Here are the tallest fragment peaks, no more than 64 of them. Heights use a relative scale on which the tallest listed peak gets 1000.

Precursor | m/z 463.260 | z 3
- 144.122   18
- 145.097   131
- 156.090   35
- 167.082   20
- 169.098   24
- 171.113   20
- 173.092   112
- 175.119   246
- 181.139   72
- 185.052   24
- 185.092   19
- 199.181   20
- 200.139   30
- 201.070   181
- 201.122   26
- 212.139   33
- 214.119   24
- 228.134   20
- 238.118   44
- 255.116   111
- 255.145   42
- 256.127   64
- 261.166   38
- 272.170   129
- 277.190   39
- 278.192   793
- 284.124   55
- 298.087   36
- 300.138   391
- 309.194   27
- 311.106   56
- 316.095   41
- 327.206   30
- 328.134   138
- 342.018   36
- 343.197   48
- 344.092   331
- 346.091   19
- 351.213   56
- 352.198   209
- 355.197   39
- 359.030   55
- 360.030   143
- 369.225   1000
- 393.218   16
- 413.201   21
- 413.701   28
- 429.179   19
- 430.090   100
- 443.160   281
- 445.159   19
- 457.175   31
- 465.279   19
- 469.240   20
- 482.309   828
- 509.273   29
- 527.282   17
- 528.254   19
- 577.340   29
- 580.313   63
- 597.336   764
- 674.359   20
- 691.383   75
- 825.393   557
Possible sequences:
#1 TAVAPSAVNLADPR[+6.0201] - 0.99
Modifications: a heavy SILAC label on R14; Molecular formula: C53[13C]6H100N18O20; Calculated mass: 1386.7563 Da; Share of listed intensity explained: 18%; Protein: Serine/arginine repetitive matrix protein 2 (SRRM2, Q9UQ35); Protein positions: 2275-2288; Organism: Homo sapiens; Residues the ladder does not order: T1-A2, V3-A4, P5-S6, A7-V8, L10-A11
Assignments: y2 = 278.192, a2 = 145.097, b2 = 173.092, y6 = 691.383, y1 = 181.139, b7-18 = 580.313, b4 = 343.197, y2-17 = 261.166, b6-18 = 509.273, y5 = 577.340, y6-17 = 674.359, b6 = 527.282, y3 = 393.218

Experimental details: This one is from Homo sapiens. Sample conditions: strain: HAP1; material: cells; dose: 5 µM; time: 4 hours; extract: diGly (ubiquitin remnant) peptide enrichment. Enzymatic digestion was performed using trypsin. Spectra from Q Exactive Plus, fragmentation method HCD.